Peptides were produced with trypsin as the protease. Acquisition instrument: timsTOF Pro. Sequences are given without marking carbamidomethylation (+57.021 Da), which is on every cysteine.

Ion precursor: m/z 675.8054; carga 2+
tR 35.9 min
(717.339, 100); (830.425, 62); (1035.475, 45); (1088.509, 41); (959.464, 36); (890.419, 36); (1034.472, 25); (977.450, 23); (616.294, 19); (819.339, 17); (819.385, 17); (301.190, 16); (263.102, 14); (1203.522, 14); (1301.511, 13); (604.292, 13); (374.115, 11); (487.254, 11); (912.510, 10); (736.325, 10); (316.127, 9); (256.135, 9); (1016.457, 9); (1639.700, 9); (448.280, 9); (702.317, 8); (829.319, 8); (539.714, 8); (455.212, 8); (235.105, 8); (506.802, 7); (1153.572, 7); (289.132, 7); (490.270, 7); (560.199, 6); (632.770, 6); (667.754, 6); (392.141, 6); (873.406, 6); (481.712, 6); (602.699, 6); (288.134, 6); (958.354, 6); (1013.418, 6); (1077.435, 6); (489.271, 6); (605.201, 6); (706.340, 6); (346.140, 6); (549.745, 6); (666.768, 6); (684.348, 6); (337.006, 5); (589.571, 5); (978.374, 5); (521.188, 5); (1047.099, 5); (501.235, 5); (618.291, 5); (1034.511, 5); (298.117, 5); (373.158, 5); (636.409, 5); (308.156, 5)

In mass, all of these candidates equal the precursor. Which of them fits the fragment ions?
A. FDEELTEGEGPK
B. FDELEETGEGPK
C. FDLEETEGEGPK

Option A. Matching the b and y ions to the spectrum gives 11 for A, 8 for B and 7 for C.

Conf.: very high, 99%
Peak annotations:
717.339 y7
830.425 y8
1088.509 y10
959.464 y9
616.294 y6
301.190 y3
263.102 b2
1203.522 y11
487.254 y5
235.105 a2
392.141 b3
521.188 b4